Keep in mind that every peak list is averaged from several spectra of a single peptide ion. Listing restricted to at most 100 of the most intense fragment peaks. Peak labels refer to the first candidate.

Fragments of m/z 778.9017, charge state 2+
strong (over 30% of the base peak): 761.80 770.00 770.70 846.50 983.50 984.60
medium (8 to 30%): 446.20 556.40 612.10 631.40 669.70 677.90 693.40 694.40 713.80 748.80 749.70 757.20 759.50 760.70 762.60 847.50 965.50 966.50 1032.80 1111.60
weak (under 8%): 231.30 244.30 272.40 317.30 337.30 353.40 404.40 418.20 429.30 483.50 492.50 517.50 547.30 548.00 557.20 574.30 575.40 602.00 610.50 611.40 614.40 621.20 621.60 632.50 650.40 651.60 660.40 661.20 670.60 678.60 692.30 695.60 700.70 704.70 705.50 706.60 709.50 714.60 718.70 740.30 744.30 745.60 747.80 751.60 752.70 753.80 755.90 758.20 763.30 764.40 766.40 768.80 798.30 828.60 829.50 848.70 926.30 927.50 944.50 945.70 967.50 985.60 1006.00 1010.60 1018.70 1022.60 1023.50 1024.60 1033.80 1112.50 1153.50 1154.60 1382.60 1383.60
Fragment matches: y5+ = 631.40, y6+ = 759.50, y7+ = 846.50, y8+ = 983.50, y9+ = 1111.60, y11++ = 677.90, y12++ = 713.80, b4+ = 446.20, b5+ = 574.30, b7+ = 798.30, b10+ = 1153.50, y5-NH3+ = 614.40, y8-H2O+ = 965.50, y10-H2O++ = 612.10, b6-H2O+ = 693.40, b9-H2O+ = 1022.60, a4+ = 418.20, y9++ or b5-H2O+ = 556.40, precursor-H2O++ = 770.00, b5+ iso1 = 575.40, y5+ iso1 = 632.50, b6-H2O+ iso1 = 694.40, y7+ iso1 = 847.50, y8+ iso1 = 984.60, y9+ iso1 = 1112.50, b10+ iso1 = 1154.60
ID: MANEKHSKNITQR, probability 0.99
PTMs: none; Theoretical neutral mass: 1555.7889 Da; Protein match: Stress-associated endoplasmic reticulum protein 1 (Serp1, Q9R2C1); Residues: 9-21; Stretches of unproven order: N3-E4, N9-I10, T11-R13

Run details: The sample was taken from Rattus norvegicus. Fragmentation was carried out by CID. The fragment scans are low resolution (about ±0.5 m/z).